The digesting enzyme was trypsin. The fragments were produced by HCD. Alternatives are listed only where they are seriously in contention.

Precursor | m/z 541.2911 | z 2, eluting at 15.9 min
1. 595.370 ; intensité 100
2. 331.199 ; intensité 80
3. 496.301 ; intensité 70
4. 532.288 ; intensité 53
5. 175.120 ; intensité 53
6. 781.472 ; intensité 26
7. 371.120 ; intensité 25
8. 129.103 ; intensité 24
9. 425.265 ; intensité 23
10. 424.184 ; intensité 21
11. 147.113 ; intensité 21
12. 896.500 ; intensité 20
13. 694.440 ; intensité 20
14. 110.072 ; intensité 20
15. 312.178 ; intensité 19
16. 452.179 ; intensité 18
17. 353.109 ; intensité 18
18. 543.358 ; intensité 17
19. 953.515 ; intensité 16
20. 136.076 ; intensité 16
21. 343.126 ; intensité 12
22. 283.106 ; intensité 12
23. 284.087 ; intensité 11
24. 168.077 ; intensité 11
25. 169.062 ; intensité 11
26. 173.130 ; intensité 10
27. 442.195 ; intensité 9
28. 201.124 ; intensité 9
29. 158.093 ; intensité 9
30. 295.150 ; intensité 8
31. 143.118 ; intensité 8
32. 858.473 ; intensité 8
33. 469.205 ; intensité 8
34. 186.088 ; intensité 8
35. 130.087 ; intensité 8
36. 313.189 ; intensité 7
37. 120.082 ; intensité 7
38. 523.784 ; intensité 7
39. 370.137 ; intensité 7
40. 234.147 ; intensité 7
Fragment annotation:
110.072 → immonium H
158.093 → a2+
168.077 → b2-H2O+
169.062 → b2-NH3+
175.120 → y1+
186.088 → b2+
283.106 → b3-H2O+
284.087 → b3-NH3+
295.150 → y2-NH3+
312.178 → y2+
370.137 → b4-H2O+
371.120 → b4-NH3+
425.265 → y3+
469.205 → b5-H2O+
496.301 → y4+
532.288 → precursor-H2O++
595.370 → y5+
694.440 → y6+
781.472 → y7+
896.500 → y8+
953.515 → y9+
Proposed peptide: QGDSVVALHR 0.99
Modified residues: none; Precursor error: +0.0 ppm; Matched intensity: 63%; Measured neutral mass: 1080.568 Da